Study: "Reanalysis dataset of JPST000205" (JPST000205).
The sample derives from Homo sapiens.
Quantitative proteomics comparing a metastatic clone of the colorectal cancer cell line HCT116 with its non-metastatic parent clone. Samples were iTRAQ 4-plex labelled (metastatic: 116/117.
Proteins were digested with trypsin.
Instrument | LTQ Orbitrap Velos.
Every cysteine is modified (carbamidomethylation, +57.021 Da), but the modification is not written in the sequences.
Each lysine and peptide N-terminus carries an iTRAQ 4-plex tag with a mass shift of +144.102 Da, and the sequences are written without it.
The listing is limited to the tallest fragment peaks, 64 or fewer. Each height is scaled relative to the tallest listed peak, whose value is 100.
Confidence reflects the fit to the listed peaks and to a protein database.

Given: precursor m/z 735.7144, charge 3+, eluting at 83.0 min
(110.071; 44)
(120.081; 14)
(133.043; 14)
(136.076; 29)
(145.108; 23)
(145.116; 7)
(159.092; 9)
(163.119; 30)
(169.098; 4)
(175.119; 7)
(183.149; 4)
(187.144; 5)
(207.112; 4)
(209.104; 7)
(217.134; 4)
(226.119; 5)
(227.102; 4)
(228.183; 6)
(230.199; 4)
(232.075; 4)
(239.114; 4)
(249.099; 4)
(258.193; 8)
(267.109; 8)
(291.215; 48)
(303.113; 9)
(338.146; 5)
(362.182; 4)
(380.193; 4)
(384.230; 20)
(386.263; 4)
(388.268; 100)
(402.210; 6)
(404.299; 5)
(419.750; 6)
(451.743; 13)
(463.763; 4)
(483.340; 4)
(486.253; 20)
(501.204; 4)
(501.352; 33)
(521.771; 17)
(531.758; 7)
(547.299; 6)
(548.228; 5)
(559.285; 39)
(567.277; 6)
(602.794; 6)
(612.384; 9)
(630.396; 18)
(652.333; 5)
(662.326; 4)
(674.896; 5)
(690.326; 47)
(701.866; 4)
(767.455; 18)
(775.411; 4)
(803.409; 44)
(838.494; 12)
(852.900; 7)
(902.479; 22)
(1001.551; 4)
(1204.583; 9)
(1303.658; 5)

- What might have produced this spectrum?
  IEGDMIVCAAYAHELPK [0.99]

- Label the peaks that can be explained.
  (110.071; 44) [immonium H]
(120.081; 14) [?]
(133.043; 14) [immonium C(cam)]
(136.076; 29) [immonium Y]
(145.108; 23) [?]
(145.116; 7) [?]
(159.092; 9) [?]
(163.119; 30) [?]
(169.098; 4) [?]
(175.119; 7) [?]
(183.149; 4) [?]
(187.144; 5) [?]
(207.112; 4) [?]
(209.104; 7) [int(AH)]
(217.134; 4) [?]
(226.119; 5) [?]
(227.102; 4) [?]
(228.183; 6) [?]
(230.199; 4) [a1]
(232.075; 4) [int(CA)]
(239.114; 4) [int(HE-CO)]
(249.099; 4) [int(HE-H2O)]
(258.193; 8) [b1]
(267.109; 8) [int(HE)]
(291.215; 48) [y1]
(303.113; 9) [int(CAA)]
(338.146; 5) [int(AHE)]
(362.182; 4) [int(HEL-H2O)]
(380.193; 4) [int(HEL)]
(384.230; 20) [y5++]
(386.263; 4) [?]
(388.268; 100) [y2]
(402.210; 6) [?]
(404.299; 5) [?]
(419.750; 6) [y6++]
(451.743; 13) [?]
(463.763; 4) [?]
(483.340; 4) [y3-H2O]
(486.253; 20) [?]
(501.204; 4) [?]
(501.352; 33) [y3]
(521.771; 17) [?]
(531.758; 7) [?]
(547.299; 6) [?]
(548.228; 5) [?]
(559.285; 39) [b4]
(567.277; 6) [?]
(602.794; 6) [?]
(612.384; 9) [y4-H2O]
(630.396; 18) [y4]
(652.333; 5) [y10++]
(662.326; 4) [a5]
(674.896; 5) [?]
(690.326; 47) [b5]
(701.866; 4) [y11++]
(767.455; 18) [y5]
(775.411; 4) [a6]
(803.409; 44) [b6]
(838.494; 12) [y6]
(852.900; 7) [b14++]
(902.479; 22) [b7]
(1001.551; 4) [y7]
(1204.583; 9) [b10]
(1303.658; 5) [y10]

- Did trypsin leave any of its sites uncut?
  No missed sites.